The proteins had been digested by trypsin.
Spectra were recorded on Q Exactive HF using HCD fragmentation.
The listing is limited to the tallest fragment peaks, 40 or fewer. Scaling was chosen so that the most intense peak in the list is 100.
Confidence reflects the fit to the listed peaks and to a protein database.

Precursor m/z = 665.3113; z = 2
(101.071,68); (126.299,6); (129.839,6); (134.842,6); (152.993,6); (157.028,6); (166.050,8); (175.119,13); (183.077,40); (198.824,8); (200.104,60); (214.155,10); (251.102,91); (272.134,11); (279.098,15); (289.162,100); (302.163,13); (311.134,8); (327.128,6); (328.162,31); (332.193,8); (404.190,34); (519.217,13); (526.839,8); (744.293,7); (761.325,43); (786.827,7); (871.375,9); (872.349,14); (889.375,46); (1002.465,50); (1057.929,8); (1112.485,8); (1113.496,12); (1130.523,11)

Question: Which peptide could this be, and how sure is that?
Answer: AQQLQNQDDNR (prob. 0.99)

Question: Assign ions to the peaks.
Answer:
289.162 y2
101.071 Imm-Q
200.104 b2
1002.465 y8
889.375 y7
761.325 y6
183.077 b2-17
404.190 y3
328.162 b3
872.349 y7-17
175.119 y1
519.217 y4
1113.496 y9-17
1130.523 y9
272.134 y2-17
871.375 y7-18
311.134 b3-17
744.293 y6-17